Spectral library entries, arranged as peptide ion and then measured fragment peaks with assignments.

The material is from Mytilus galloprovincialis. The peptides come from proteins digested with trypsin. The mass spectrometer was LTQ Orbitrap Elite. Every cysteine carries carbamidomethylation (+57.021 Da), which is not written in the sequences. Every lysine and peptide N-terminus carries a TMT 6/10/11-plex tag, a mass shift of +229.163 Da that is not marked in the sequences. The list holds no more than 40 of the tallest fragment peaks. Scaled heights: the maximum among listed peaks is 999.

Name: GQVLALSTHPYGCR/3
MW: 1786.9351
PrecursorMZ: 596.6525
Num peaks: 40
110.071 999 immonium H
120.081 88
175.119 202 y1
230.170 549 tag ion
233.128 86
248.181 501
253.241 529
253.254 622
255.248 648
255.260 601
257.255 524
259.262 509
259.274 359
261.268 495
317.175 141
318.122 69 y2-NH3
342.685 117
345.197 64
375.144 129 y3-NH3
376.276 98
387.255 61 a2
415.250 315 b2
486.323 166 a3
514.319 554 b3
538.207 64 y4-NH3
555.232 184 y4
627.402 489 b4
635.259 187 y5-NH3
652.286 825 y5
659.362 100
698.439 550 b5
730.394 92
789.343 135 y6
811.526 140 b6
829.461 62
880.542 75 b7-H2O
898.547 100 b7
958.503 84
977.418 83 y8
1059.547 65
Match probability: 0.99

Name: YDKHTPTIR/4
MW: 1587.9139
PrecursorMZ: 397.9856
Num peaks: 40
110.071 886 immonium H
171.113 73 internal TP-CO
175.119 277 y1
181.097 65 internal TP-H2O
187.144 131
199.108 102 internal TP
230.170 825 tag ion
251.247 274
253.242 229
253.254 282
255.248 249
255.261 210
257.255 208
259.262 212
259.274 153
261.269 162
271.177 93 y2-NH3
288.203 104 y2
313.244 86
330.271 186
389.251 308 y3
393.233 126 b1
445.626 134
467.331 63
469.275 88 y4-NH3
486.303 814 y4
508.260 737 b2
525.287 93
587.351 63 y5
706.398 73 y6-H2O
708.393 60
819.464 77
837.523 572 a3
865.517 999 b3
974.582 509 a4
1002.576 134 b4
1033.681 59
1035.691 69
1057.618 77
1154.670 72
Match probability: 0.99

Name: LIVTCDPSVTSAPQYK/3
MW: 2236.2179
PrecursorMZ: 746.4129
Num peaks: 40
167.081 119
185.092 97
226.119 161
230.170 999 tag ion
253.242 435
253.254 434
255.249 581
255.261 361
257.255 381
259.262 496
259.274 416
261.269 425
289.207 117
315.259 109 a1
317.202 421
343.254 307 b1
376.276 282 y1
456.338 440 b2
485.210 126
499.343 103
527.338 277
539.340 443 y2
555.407 573 b3
570.380 99
571.385 360
598.376 234
599.380 678
645.335 94
650.372 143 y3-NH3
656.454 337 b4
667.398 236 y3
718.452 233
764.451 703 y4
816.488 129 b5
931.512 924 b6
999.688 208
1012.521 164
1055.676 514
1097.586 170 b8-H2O
1115.599 138 b8
Match probability: 0.99